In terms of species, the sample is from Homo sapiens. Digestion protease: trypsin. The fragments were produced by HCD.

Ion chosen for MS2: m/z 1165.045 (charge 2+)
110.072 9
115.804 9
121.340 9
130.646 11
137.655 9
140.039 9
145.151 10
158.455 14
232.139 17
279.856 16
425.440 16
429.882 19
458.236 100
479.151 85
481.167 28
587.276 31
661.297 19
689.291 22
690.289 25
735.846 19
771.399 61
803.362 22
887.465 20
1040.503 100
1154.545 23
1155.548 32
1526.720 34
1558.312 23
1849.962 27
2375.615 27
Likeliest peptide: (ac)-EHGDPLIEELNPGDALEPEGR, very likely
PTMs: acetylation on the N-terminus | Theoretical neutral mass: 2328.0870 Da | Share of listed intensity explained: 47% | Backbone bonds with an ion: 7 of 20 | Residues the ladder does not order: E1-D4, P5-L10, P12-D14, A15-L16, P18-E19, G20-R21
Assigned peaks:
m/z 232.14: y2
m/z 458.24: y4
m/z 587.28: y5
m/z 771.40: y7
m/z 1040.50: y10
m/z 1154.55: y11
m/z 481.17: b4
m/z 110.07: imm(H)
m/z 1155.55: y11 iso1